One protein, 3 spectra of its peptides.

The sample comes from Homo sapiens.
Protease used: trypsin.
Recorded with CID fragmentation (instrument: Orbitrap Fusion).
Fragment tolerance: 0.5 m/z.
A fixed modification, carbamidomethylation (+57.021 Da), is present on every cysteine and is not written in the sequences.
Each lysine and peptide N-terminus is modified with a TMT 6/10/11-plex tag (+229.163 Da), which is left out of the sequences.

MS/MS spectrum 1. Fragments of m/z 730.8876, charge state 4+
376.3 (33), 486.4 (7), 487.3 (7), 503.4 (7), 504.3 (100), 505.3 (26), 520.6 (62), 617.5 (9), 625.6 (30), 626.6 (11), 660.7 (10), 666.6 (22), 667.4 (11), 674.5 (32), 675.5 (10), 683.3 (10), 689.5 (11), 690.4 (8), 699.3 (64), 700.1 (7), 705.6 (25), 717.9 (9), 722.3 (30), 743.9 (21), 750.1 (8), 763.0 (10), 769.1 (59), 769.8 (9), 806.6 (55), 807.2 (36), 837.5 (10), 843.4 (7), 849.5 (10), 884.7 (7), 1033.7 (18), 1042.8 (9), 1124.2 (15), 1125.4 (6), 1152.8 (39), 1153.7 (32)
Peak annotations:
376.3 y1
504.3 y2
617.5 y3
674.5 y4
837.5 y5
520.6 b5²⁺
625.6 b7²⁺
705.6 b8²⁺
1042.8 b14²⁺
1124.2 b15²⁺
1152.8 b16²⁺
486.4 y2-H2O
1033.7 b14-H2O²⁺
505.3 y2+i
675.5 y4+i
Matches:
1) AMSYKPICPTCQTSYGIQK: 0.99

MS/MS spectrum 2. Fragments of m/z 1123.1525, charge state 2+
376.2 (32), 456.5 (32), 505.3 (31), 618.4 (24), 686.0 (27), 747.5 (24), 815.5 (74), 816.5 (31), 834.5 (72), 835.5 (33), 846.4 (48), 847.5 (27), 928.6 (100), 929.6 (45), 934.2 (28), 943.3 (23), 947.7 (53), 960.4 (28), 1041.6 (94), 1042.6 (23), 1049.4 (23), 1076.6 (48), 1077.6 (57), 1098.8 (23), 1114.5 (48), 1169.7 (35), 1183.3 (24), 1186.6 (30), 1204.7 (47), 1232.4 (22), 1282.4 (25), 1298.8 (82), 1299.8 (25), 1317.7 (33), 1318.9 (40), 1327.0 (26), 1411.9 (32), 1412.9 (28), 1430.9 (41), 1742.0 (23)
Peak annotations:
376.2 y1
505.3 y2
618.4 y3
747.5 y4
834.5 y5
947.7 y6
1076.6 y7
1204.7 y8
1317.7 y9
1430.9 y10
456.5 b2
815.5 b5
928.6 b6
1041.6 b7
1169.7 b8
1298.8 b9
1411.9 b10
943.3 y14-H2O²⁺
1114.5 precursor-H2O²⁺
816.5 b5+i
835.5 y5+i
929.6 b6+i
1042.6 b7+i
Matches:
1) LLETELLQEISEIEK: 0.99

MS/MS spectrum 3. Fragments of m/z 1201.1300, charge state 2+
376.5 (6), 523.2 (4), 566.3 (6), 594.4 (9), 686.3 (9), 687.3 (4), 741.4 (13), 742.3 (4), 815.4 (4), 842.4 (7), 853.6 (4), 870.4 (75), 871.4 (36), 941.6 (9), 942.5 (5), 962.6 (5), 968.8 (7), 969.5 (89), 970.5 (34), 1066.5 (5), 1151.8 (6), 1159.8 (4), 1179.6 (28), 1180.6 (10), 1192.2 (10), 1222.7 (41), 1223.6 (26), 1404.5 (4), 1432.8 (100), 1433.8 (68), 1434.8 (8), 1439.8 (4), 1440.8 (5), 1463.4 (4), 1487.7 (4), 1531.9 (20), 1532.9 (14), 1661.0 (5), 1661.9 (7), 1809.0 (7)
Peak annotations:
376.5 y1
523.2 y2
686.3 y3
815.4 y4
962.6 y5
1222.7 y7
1432.8 y9
1531.9 y10
1661.0 y11
594.4 b3
741.4 b4
870.4 b5
969.5 b6
1066.5 b7
1179.6 b8
1439.8 b10
853.6 b5-NH3
566.3 a3
842.4 a5
941.6 a6
1151.8 a8
1192.2 precursor-H2O²⁺
687.3 y3+i
742.3 b4+i
871.4 b5+i
970.5 b6+i
1180.6 b8+i
1223.6 y7+i
1433.8 y9+i
1532.9 y10+i
Matches:
1) SNYFEVPLPYFEYFK: 0.99

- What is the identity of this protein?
  E3 ubiquitin-protein ligase DTX3L (DTX3L, Q8TDB6).

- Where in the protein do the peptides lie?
  SNYFEVPLPYFEYFK (233-247), LLETELLQEISEIEK (387-401), AMSYKPICPTCQTSYGIQK (589-607).

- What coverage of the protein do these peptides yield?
  A total of 49 of 740 residues (7%).